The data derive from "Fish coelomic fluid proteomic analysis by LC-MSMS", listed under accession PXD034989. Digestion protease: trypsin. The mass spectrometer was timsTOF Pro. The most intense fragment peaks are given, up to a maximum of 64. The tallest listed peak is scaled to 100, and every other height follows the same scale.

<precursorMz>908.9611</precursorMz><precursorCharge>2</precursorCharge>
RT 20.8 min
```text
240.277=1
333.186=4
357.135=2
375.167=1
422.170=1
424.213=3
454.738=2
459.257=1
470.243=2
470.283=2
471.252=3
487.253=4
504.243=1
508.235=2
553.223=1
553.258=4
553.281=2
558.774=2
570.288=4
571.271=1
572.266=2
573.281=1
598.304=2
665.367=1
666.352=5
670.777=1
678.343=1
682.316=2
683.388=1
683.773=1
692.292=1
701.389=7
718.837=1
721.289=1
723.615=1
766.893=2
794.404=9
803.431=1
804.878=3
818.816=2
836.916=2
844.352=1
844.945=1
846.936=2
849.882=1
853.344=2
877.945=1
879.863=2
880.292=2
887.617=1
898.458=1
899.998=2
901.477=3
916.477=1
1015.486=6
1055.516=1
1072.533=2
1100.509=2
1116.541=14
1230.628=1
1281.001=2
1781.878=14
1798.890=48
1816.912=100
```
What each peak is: 333.186 y3 +TGR | 470.243 y4 +H | 598.304 y5 +Q | 1015.486 y9 | 1116.541 y10 +T | 558.774 y10²⁺ | 794.404 y15²⁺ | 844.945 y16²⁺ +T | 487.253 b5 | 701.389 b7 +TI | 916.477 b9 +TN | 682.316 y6-NH3 | 357.135 b4-NH3 | 570.288 b6-H2O | 571.271 b6-NH3 | 898.458 b9-H2O | 459.257 a5 | 1816.912 prec
Rank 1: QTGSLTITNTTTQHTGR
ID confidence: 0.99
Competing matches: none in contention
Chemical formula: C73H125N25O29 | Precursor error: +0.1 ppm | Bonds covered: 9 of 16 | Stretches of unproven order: G3-L5, T6-I7, T15-R17